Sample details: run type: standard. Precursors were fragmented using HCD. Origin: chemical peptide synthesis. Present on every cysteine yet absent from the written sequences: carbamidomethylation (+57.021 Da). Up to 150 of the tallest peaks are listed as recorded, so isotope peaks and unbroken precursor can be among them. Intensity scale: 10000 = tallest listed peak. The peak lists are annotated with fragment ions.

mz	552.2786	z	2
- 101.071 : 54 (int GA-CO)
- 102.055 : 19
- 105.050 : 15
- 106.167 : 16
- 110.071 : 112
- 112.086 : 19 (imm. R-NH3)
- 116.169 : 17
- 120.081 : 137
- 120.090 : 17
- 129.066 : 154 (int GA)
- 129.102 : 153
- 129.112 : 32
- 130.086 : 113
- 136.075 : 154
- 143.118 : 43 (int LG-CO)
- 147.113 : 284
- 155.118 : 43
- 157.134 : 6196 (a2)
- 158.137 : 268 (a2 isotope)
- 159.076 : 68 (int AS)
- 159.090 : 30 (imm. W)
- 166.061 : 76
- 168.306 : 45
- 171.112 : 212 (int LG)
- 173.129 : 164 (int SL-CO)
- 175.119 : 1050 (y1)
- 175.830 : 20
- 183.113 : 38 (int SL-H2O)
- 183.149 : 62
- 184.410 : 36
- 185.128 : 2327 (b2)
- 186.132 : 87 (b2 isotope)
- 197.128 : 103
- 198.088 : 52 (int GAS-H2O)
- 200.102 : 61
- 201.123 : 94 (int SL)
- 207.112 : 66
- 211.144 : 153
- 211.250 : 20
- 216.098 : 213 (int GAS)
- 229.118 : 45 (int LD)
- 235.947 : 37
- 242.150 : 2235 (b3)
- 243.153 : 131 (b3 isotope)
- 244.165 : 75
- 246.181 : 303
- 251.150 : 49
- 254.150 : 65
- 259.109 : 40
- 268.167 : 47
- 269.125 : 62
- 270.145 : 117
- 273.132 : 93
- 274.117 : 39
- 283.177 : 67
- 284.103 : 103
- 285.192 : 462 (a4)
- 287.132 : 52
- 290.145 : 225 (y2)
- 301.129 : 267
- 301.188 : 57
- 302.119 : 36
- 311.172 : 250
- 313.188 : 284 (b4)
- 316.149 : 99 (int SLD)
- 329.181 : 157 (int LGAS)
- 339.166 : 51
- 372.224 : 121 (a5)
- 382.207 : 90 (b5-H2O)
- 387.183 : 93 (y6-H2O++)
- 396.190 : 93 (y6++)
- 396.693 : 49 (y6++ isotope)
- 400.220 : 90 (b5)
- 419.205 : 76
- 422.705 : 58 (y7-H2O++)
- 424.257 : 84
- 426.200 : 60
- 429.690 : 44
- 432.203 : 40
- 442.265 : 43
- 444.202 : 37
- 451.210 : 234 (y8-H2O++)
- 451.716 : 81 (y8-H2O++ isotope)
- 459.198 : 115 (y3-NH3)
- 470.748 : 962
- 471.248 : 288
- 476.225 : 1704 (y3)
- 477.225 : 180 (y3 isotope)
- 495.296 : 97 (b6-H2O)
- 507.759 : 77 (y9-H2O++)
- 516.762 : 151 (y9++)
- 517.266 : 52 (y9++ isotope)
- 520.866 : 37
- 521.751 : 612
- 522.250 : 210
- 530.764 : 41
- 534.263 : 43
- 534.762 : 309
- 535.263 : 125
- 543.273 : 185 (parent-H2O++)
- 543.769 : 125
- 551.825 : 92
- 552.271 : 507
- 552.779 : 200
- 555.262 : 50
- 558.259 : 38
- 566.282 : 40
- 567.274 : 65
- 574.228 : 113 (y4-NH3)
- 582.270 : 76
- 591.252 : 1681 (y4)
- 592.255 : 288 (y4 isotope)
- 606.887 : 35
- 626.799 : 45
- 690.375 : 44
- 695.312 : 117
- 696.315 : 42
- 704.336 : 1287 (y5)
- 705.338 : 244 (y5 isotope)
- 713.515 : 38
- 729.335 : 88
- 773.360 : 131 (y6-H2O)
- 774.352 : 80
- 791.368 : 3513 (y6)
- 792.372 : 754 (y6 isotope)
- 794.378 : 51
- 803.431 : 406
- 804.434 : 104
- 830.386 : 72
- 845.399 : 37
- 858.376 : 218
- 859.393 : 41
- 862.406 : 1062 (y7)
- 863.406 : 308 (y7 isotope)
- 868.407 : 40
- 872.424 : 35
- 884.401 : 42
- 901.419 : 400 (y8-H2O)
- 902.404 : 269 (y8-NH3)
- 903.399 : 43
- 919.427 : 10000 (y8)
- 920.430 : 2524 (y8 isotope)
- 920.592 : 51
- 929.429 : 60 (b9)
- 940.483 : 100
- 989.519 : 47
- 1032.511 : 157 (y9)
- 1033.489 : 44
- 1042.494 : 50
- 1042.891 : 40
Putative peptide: ALGASLDWDR
P(correct): 0.99
Elemental formula: C48H74N14O16
Theoretical neutral mass: 1102.5407 Da
Precursor error: +1.7 ppm
Share of listed intensity explained: 81%
Observed mass: 1102.543 Da
Residues the ladder does not order: none